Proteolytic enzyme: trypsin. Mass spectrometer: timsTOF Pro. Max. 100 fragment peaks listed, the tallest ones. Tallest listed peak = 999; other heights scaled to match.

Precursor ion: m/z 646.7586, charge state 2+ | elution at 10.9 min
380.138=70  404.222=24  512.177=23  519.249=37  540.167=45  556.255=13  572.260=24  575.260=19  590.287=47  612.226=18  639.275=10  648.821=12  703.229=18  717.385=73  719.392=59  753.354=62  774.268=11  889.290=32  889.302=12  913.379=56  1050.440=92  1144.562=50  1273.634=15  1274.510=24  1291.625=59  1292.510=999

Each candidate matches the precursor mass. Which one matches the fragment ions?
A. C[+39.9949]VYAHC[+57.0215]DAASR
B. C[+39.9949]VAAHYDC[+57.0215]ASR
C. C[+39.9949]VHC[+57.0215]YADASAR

Chosen: C (C[+39.9949]VHC[+57.0215]YADASAR). b and y ions with a match: 6 for A, 2 for B and 12 for C.

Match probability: 90%
Peak identities:
380.138 → b3
404.222 → y4
519.249 → y5
540.167 → b4
575.260 → y10^2+
590.287 → y6
703.229 → b5
753.354 → y7
774.268 → b6
889.302 → b7
913.379 → y8
1050.440 → y9
1292.510 → parent